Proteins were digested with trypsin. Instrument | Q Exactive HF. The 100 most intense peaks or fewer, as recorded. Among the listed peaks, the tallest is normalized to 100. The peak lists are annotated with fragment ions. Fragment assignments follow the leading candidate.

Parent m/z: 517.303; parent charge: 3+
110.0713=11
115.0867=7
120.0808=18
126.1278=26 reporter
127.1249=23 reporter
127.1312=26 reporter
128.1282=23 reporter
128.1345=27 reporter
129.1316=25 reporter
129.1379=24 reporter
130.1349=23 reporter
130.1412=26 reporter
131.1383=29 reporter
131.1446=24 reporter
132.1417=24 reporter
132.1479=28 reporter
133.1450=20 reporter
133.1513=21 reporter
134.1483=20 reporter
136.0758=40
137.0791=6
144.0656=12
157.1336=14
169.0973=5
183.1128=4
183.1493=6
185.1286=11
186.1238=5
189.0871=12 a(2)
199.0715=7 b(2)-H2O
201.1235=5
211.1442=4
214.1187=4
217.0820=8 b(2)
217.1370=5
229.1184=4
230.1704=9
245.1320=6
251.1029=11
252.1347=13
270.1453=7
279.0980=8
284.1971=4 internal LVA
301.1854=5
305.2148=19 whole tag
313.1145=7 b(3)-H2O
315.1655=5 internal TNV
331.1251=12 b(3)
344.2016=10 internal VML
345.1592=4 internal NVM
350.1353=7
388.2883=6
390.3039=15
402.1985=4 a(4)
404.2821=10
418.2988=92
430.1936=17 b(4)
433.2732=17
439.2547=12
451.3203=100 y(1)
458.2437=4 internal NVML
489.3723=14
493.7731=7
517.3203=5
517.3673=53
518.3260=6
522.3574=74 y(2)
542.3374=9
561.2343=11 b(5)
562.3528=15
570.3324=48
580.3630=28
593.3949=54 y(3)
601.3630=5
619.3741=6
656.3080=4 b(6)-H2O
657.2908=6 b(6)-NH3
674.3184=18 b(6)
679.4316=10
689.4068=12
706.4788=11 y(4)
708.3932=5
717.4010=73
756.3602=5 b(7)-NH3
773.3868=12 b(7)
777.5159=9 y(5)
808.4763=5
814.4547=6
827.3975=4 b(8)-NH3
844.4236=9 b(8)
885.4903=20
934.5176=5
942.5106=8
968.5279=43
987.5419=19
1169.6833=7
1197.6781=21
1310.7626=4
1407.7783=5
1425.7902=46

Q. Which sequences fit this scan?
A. DTNVMLVALAAK[+304.2071] [confident]

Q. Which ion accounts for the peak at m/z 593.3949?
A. The ion at m/z 593.3949 is y(3), corresponding to the last 3 residues (AAK), charge 1+.